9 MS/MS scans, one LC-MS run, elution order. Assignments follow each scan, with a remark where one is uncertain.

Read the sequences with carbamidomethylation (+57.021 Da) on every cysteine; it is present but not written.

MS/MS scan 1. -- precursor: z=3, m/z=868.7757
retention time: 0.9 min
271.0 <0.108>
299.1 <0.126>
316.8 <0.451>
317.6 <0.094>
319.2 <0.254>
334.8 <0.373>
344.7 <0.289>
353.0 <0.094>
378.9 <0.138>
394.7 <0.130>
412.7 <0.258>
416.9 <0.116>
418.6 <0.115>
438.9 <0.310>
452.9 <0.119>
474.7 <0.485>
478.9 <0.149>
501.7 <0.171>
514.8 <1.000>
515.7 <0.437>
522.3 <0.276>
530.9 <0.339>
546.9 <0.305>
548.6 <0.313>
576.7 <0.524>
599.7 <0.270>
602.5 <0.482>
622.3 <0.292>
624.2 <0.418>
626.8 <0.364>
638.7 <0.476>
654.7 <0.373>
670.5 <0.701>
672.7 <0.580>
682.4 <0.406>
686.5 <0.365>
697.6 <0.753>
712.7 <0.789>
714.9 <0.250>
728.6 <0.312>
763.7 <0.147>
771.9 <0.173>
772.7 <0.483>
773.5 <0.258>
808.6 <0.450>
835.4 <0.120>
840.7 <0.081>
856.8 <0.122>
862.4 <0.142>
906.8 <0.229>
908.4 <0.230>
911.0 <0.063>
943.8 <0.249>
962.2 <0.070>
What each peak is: nothing assigned
Leading candidate: none found

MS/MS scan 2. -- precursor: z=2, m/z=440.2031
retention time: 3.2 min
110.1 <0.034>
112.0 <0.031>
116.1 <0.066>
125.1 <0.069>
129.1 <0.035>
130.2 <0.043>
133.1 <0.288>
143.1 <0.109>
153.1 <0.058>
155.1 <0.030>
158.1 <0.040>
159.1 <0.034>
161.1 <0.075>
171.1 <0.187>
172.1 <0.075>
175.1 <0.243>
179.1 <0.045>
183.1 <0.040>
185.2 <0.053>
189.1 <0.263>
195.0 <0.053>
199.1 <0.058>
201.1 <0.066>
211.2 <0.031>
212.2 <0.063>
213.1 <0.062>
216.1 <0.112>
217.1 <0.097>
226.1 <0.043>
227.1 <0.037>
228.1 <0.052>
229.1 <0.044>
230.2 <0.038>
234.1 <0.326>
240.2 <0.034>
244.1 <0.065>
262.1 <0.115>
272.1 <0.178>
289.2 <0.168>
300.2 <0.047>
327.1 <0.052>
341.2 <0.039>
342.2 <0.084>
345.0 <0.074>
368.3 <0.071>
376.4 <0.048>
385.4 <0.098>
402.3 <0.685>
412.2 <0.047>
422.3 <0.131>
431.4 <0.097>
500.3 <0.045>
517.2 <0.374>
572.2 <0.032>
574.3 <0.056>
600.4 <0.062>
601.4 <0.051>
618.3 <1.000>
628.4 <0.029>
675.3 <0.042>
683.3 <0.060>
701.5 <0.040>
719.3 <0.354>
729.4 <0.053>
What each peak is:
133.1: a1+
175.1: y1+
234.1: a2+
244.1: b2-H2O+
262.1: b2+
272.1: y2-NH3+
289.2: y2+
345.0: b3-H2O+
402.3: y3+
431.4: prec-H2O++
500.3: y4-NH3+
517.2: y4+
618.3: y5+
719.3: y6+
Leading candidate: CTTDLNR (confidence 98%)

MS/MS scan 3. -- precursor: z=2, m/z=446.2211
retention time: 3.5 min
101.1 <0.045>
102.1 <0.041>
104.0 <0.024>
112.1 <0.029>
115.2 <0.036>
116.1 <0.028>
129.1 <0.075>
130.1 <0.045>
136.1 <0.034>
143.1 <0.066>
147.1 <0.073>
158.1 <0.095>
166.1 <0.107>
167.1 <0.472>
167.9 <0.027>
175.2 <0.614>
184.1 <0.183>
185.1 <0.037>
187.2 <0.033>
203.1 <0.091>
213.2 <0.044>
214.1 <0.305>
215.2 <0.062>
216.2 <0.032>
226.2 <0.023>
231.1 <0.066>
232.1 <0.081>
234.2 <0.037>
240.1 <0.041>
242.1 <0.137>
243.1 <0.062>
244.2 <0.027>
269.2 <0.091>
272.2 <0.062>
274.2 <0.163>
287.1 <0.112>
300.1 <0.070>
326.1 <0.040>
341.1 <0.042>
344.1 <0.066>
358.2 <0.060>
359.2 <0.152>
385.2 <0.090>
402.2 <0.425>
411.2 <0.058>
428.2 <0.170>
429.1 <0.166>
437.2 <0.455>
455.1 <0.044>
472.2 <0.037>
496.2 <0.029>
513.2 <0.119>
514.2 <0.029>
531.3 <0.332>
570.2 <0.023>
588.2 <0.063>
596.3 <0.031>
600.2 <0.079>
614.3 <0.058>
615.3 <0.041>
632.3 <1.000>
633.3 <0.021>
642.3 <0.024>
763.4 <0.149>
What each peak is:
101.1: a1+
104.0: immonium M
158.1: y1-NH3+
175.2: y1+
232.1: a2+
242.1: b2-H2O+
274.2: y2+
344.1: b3-NH3+
385.2: y3-NH3+
402.2: y3+
437.2: prec-H2O++
472.2: b4-H2O+
513.2: y4-H2O+
531.3: y4+
600.2: b5-H2O+
614.3: y5-H2O+
632.3: y5+
633.3: y5+ M+1
763.4: y6+
Leading candidate: QMTEQVR (confidence 99%)

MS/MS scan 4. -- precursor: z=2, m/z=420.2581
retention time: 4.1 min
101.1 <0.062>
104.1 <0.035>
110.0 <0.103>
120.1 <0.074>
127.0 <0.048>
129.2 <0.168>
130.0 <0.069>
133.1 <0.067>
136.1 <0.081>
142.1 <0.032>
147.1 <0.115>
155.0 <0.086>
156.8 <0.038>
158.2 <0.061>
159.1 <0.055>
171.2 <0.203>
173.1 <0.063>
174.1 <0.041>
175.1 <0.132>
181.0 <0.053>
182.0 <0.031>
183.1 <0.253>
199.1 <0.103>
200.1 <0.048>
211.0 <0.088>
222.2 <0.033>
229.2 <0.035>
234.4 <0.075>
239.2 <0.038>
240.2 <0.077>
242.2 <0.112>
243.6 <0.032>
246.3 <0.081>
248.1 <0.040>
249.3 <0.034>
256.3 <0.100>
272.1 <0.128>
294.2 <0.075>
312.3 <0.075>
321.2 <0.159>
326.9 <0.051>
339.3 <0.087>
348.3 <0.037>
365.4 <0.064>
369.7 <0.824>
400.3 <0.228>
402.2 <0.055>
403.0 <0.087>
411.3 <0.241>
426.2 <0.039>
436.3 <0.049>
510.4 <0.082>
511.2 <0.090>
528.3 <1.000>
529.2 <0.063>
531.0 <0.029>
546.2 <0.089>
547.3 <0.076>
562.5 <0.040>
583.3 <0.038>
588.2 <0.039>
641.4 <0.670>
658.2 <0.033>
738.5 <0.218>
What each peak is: nothing assigned
Leading candidate: unassigned

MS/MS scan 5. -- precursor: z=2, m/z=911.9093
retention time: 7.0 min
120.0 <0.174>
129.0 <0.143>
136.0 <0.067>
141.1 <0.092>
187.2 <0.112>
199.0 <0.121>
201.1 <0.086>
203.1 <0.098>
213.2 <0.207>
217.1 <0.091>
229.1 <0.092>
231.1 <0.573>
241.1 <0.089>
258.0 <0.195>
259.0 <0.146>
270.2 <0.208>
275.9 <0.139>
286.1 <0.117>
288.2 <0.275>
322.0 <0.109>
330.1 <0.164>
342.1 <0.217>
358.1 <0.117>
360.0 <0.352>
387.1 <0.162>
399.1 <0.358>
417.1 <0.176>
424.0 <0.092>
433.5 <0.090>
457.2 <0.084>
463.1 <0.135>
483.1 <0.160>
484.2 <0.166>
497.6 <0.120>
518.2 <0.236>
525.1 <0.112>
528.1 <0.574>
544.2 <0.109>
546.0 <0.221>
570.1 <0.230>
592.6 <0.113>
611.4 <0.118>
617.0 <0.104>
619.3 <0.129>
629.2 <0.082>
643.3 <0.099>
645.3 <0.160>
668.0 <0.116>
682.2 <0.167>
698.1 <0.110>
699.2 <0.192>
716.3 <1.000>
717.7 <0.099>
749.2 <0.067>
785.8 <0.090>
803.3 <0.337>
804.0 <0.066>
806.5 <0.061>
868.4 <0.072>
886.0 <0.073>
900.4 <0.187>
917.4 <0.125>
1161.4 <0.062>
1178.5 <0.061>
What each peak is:
120.0: immonium F
129.0: y1-H2O+
258.0: y2-H2O+
387.1: y3-NH3+
399.1: b4-H2O+
417.1: b4+
518.2: y4+
528.1: b5-H2O+
546.0: b5+
619.3: y5+
645.3: b6+
699.2: y6-NH3+
716.3: y6+
803.3: y7+
917.4: y8+
1161.4: y10-NH3+
1178.5: y10+
Leading candidate: ADTEEVFNNSPTNQEK (confidence 99%)

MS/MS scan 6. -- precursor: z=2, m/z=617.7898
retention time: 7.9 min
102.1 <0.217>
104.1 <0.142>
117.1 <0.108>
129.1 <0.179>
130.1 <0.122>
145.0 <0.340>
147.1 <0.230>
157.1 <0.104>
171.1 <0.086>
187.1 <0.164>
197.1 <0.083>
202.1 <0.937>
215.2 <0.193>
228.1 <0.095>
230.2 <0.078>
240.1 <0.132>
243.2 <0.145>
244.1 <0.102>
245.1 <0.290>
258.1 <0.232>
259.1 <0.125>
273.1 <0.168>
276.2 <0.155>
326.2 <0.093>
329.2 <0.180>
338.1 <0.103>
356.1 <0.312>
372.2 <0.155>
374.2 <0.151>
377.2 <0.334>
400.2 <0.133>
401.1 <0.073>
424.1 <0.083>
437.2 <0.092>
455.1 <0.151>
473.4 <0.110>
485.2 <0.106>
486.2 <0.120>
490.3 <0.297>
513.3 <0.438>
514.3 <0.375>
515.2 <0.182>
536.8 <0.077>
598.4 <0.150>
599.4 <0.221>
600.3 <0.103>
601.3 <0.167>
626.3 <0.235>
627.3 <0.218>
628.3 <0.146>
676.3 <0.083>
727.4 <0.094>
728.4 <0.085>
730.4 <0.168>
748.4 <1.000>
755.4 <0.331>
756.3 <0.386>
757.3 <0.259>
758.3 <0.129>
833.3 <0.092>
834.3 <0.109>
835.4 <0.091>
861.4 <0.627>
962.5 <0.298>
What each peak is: nothing assigned
Leading candidate: none found

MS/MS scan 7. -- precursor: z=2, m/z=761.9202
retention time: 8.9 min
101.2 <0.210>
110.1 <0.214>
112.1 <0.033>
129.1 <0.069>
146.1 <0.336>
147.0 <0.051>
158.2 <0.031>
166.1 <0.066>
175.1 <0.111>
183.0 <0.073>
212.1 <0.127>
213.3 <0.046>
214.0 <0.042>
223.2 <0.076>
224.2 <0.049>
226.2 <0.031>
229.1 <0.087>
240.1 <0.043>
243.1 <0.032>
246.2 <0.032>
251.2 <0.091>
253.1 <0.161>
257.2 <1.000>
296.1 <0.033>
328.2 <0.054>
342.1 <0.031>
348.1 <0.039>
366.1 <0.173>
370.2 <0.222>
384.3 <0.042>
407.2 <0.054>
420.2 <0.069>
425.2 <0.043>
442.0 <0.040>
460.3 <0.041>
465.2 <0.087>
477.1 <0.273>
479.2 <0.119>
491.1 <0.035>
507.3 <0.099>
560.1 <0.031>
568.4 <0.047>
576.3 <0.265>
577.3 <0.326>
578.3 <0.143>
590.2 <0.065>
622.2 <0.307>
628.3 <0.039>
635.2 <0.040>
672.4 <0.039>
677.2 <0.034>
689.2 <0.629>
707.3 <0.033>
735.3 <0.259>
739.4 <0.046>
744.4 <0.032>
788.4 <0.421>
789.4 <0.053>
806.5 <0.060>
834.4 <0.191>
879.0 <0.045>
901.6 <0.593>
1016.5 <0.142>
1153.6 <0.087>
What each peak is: nothing assigned
Leading candidate: no confident match

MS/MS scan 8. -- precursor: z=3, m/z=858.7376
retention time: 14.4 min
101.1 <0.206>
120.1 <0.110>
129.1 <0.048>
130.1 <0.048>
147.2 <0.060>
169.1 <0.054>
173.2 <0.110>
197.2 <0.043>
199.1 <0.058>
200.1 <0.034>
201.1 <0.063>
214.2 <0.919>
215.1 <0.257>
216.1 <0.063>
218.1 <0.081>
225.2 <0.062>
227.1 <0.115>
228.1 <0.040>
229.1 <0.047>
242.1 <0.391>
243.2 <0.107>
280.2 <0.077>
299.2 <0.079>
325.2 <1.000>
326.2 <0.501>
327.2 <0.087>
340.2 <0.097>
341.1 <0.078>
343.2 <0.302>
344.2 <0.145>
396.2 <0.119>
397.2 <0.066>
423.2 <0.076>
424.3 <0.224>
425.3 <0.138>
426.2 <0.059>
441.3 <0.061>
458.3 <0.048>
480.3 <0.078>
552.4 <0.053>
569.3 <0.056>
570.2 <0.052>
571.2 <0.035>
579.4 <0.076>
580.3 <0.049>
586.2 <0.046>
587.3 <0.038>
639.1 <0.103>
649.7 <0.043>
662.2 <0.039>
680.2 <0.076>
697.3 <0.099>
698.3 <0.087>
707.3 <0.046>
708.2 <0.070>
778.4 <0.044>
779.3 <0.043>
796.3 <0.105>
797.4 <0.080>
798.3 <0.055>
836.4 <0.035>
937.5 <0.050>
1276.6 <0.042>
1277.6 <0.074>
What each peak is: nothing assigned
Leading candidate: no peptide assigned

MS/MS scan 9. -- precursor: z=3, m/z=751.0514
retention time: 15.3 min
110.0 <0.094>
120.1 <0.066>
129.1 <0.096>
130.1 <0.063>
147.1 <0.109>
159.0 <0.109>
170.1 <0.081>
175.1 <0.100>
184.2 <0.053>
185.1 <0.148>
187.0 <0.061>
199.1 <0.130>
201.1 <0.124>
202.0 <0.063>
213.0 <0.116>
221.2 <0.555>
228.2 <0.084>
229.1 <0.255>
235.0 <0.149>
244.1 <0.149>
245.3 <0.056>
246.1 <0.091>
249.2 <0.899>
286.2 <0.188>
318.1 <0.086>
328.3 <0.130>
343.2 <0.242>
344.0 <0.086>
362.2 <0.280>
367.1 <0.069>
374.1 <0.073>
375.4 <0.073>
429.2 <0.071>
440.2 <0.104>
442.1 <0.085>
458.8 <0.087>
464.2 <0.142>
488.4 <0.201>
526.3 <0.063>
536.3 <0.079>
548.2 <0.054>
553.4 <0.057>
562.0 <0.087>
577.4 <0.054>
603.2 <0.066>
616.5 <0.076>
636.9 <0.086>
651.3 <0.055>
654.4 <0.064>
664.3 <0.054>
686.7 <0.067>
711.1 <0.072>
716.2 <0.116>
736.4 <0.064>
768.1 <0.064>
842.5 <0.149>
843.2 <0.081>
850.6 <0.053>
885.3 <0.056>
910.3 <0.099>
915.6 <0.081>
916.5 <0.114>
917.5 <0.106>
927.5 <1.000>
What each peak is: nothing assigned
Leading candidate: no confident match

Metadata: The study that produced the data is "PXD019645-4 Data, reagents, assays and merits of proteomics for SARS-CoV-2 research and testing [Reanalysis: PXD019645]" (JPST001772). Digestion of the proteins employed trypsin. The instrument was Orbitrap Fusion Lumos. Fragment tolerance: 0.5 m/z.